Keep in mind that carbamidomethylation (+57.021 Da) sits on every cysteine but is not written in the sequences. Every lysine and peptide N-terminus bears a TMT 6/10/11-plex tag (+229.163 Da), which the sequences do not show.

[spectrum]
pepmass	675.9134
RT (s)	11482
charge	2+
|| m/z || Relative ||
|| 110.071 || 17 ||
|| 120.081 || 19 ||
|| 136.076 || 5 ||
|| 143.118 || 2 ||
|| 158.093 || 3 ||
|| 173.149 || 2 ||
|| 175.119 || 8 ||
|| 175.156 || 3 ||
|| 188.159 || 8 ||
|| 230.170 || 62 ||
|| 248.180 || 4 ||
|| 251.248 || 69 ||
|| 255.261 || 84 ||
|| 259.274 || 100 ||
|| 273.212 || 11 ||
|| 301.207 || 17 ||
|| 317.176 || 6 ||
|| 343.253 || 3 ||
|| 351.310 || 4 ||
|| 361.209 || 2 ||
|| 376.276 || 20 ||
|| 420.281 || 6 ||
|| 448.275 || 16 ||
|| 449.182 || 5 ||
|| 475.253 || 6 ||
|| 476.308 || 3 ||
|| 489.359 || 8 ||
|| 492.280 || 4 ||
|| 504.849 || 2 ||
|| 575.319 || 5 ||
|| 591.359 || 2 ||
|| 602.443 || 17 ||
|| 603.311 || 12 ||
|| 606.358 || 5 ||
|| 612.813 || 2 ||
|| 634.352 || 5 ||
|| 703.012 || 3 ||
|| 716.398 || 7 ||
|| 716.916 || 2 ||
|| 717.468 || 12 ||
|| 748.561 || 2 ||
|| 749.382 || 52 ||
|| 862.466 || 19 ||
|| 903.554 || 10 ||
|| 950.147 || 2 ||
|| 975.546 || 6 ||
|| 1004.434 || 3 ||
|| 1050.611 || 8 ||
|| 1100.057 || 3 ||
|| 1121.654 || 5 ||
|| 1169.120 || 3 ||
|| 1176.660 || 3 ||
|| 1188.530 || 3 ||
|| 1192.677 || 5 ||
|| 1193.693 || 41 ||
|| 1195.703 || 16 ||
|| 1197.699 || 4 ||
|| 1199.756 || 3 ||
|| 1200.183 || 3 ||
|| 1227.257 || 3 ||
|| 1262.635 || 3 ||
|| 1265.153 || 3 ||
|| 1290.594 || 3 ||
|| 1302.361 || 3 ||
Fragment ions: 376.276 y1+ +K, 489.359 y2+ +L, 602.443 y3+ +L, 717.468 y4+ +D, 903.554 y5+ +W, 1050.611 y6+ +F, 301.207 b1+ +A, 448.275 b2+ +F, 634.352 b3+ +W, 749.382 b4+ +D, 862.466 b5+ +L, 975.546 b6+ +L, 273.212 a1+, 420.281 a2+, 606.358 a3+, 449.182 internal FWD, 120.081 imm F, 230.170 tag ion
Likeliest peptide: AFWDLLK - 0.99
Mods: only the fixed ones | Molecular formula: C61[13C]8H105N11[15N]2O14 | Calculated monoisotopic mass: 1349.8113 Da | Intensity explained: 38% | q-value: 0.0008 | Protein match: Formin-binding protein 1 (MGAL_10B045185, A0A8B6GB63) | Taxon: Mytilus galloprovincialis | Observed mass: 1349.812 Da | Residues the ladder does not order: none

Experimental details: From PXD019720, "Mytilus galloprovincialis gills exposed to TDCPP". The sample derives from Mytilus galloprovincialis. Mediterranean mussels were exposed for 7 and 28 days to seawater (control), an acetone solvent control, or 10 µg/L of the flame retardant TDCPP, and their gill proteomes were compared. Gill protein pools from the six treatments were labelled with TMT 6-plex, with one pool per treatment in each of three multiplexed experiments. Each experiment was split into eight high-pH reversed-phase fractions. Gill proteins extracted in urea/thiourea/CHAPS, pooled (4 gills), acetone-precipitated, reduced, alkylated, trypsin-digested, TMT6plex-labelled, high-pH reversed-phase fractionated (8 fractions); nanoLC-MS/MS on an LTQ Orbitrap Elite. Conditions of this sample: run type: fraction series; material: gills; mixed conditions: control, solvent control (acetone) and TDCPP 10 µg/L at 7 and 28 days; extract: high pH reversed-phase peptide fraction; fraction: fraction 8. Proteolysis was carried out with trypsin. Spectrometer: LTQ Orbitrap Elite.